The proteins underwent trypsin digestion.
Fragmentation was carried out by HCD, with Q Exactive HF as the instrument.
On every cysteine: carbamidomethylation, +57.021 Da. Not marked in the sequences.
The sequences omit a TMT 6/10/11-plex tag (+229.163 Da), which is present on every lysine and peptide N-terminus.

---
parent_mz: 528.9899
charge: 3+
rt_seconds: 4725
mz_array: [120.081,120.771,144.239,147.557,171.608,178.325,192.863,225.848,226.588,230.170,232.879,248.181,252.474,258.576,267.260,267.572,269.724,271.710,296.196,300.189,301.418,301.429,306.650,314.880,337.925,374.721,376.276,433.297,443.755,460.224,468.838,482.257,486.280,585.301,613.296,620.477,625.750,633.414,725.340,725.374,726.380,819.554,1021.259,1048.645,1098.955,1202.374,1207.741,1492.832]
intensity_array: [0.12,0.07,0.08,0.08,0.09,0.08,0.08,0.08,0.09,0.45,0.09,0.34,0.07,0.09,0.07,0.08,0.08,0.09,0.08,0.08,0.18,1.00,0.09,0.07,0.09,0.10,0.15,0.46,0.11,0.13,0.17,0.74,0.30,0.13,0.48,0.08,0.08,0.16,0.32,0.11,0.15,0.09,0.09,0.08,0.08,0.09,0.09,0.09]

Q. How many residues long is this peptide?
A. A total of 10 residues.

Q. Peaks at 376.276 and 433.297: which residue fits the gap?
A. The gap equals 57.021 and corresponds to glycine (G), which has a residue mass of 57.021.

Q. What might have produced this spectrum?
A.
- DHMILISIGK [0.99]

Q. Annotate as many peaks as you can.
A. b2 = 482.257, b3 = 613.296, y2 = 433.297, tag ion = 230.170, y4 = 633.414, b4 = 726.380, y1 = 376.276, a3 = 585.301